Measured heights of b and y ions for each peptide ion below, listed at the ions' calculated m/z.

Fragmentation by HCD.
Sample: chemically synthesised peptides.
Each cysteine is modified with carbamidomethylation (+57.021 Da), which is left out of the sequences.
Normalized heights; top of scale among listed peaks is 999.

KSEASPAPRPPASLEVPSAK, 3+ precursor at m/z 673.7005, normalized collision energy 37
<peaks>
> 147.113 : 180 y1
> 216.134 : 60 b2
> 218.150 : 240 y2
> 305.182 : 140 y3
> 345.177 : 30 b3
> 402.235 : 999 y4
> 416.214 : 40 b4
> 462.749 : 20 b9^2
> 501.303 : 130 y5
> 503.246 : 80 b5
> 548.306 : 40 y11^2
> 595.320 : 50 b12^2
> 630.346 : 30 y6
> 638.836 : 60 b13^2
> 671.336 : 30 b7
> 674.883 : 60 y13^2
> 695.378 : 80 b14^2
> 710.401 : 30 y14^2
> 743.430 : 10 y7
> 758.928 : 260 y15^2
> 759.899 : 300 b15^2
> 802.444 : 100 y16^2
> 809.433 : 90 b16^2
> 830.462 : 10 y8
> 837.962 : 90 y17^2
> 901.499 : 10 y9
> 902.484 : 80 y18^2
> 924.490 : 10 b9
> 936.994 : 30 b19^2
> 946.000 : 160 y19^2
> 998.552 : 20 y10
> 1095.604 : 50 y11
> 1276.664 : 10 b13
> 1348.758 : 10 y13
> 1518.791 : 40 b15
</peaks>

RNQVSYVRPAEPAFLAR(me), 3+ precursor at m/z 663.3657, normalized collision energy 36
<peaks>
> 189.135 : 799 y1
> 260.172 : 50 y2
> 271.151 : 80 b2
> 293.159 : 50 b5^2
> 344.711 : 80 y6^2
> 373.256 : 50 y3
> 399.210 : 80 b3
> 424.225 : 30 b7^2
> 493.277 : 70 y9^2
> 498.278 : 100 b4
> 502.275 : 559 b8^2
> 520.324 : 60 y4
> 571.327 : 30 y10^2
> 585.310 : 200 b5
> 586.320 : 150 b10^2
> 591.361 : 90 y5
> 620.862 : 30 y11^2
> 650.841 : 659 b11^2
> 688.414 : 999 y6
> 699.368 : 20 b12^2
> 702.393 : 70 y12^2
> 734.886 : 470 b13^2
> 745.909 : 170 y13^2
> 748.374 : 370 b6
> 795.444 : 230 y14^2
> 808.421 : 500 b14^2
> 817.457 : 130 y7
> 847.442 : 230 b7
> 859.473 : 210 y15^2
> 864.963 : 300 b15^2
> 888.494 : 140 y8
> 900.481 : 330 b16^2
> 916.494 : 340 y16^2
> 985.547 : 999 y9
</peaks>

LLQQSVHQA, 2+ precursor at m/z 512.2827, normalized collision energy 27
<peaks>
> 218.114 : 80 y2
> 227.175 : 539 b2
> 355.172 : 350 y3
> 355.234 : 220 b3
> 399.199 : 450 y7^2
> 454.241 : 130 y4
> 455.741 : 230 y8^2
> 467.759 : 40 b8^2
> 483.293 : 50 b4
> 541.273 : 420 y5
> 570.325 : 30 b5
> 669.331 : 569 y6
> 797.390 : 999 y7
> 806.452 : 50 b7
> 910.474 : 200 y8
</peaks>

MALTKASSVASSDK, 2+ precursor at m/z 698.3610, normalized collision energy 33
<peaks>
> 147.113 : 310 y1
> 203.085 : 729 b2
> 262.140 : 110 y2
> 316.169 : 370 b3
> 349.172 : 190 y3
> 417.217 : 230 b4
> 436.204 : 180 y4
> 490.256 : 320 y10^2
> 507.241 : 310 y5
> 540.780 : 230 y11^2
> 597.322 : 240 y12^2
> 616.349 : 150 b6
> 632.841 : 170 y13^2
> 693.341 : 180 y7
> 780.373 : 490 y8
> 790.413 : 80 b8
> 851.411 : 999 y9
> 979.505 : 460 y10
> 1080.553 : 500 y11
> 1193.637 : 130 y12
> 1249.609 : 90 b13
</peaks>

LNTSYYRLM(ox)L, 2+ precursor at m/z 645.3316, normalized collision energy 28
<peaks>
> 132.102 : 110 y1
> 228.134 : 859 b2
> 279.137 : 140 y2
> 329.182 : 260 b3
> 392.221 : 90 y3
> 416.214 : 50 b4
> 437.728 : 40 y6^2
> 531.768 : 40 y8^2
> 548.323 : 170 y4
> 579.277 : 40 b5
> 579.784 : 350 b9^2
> 588.790 : 50 y9^2
> 711.386 : 869 y5
> 874.449 : 759 y6
> 898.442 : 110 b7
> 961.481 : 699 y7
> 1011.526 : 70 b8
> 1062.529 : 999 y8
> 1158.561 : 50 b9
> 1176.572 : 160 y9
</peaks>

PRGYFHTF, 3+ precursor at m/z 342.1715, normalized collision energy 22
<peaks>
> 127.584 : 150 b2^2
> 156.095 : 50 b3^2
> 166.086 : 789 y1
> 237.627 : 80 b4^2
> 254.161 : 150 b2
> 267.134 : 450 y2
> 311.183 : 90 b3
> 379.690 : 999 b6^2
> 386.177 : 150 y6^2
> 404.193 : 120 y3
> 430.214 : 879 b7^2
> 464.227 : 260 y7^2
> 474.246 : 130 b4
> 551.261 : 190 y4
> 621.314 : 949 b5
> 771.346 : 60 y6
</peaks>

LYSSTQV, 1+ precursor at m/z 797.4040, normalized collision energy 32
<peaks>
> 246.145 : 639 y2
> 277.155 : 999 b2
> 347.193 : 370 y3
> 364.187 : 539 b3
> 434.225 : 80 y4
> 451.219 : 60 b4
> 521.257 : 100 y5
> 552.266 : 60 b5
> 680.325 : 80 b6
> 684.320 : 40 y6
</peaks>

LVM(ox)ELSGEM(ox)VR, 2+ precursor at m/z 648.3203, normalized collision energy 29
<peaks>
> 175.119 : 80 y1
> 213.160 : 270 b2
> 274.187 : 30 y2
> 360.195 : 290 b3
> 404.205 : 10 y7^2
> 421.223 : 60 y3
> 489.238 : 240 b4
> 542.244 : 270 y9^2
> 550.265 : 60 y4
> 591.778 : 60 y10^2
> 602.322 : 50 b5
> 607.287 : 390 y5
> 689.354 : 20 b6
> 694.319 : 999 y6
> 807.403 : 450 y7
> 936.445 : 420 y8
> 1083.481 : 250 y9
</peaks>

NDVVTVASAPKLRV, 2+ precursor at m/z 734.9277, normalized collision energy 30
<peaks>
> 230.077 : 450 b2
> 274.187 : 20 y2
> 329.146 : 999 b3
> 421.266 : 30 y8^2
> 428.214 : 260 b4
> 470.801 : 50 y9^2
> 521.324 : 150 y10^2
> 529.262 : 140 b5
> 570.859 : 160 y11^2
> 612.419 : 270 y5
> 620.393 : 130 y12^2
> 628.330 : 40 b6
> 676.388 : 20 b13^2
> 677.906 : 40 y13^2
> 683.456 : 140 y6
> 699.367 : 20 b7
> 770.488 : 400 y7
> 841.525 : 839 y8
> 940.594 : 370 y9
> 1041.641 : 819 y10
> 1140.710 : 420 y11
> 1239.778 : 30 y12
</peaks>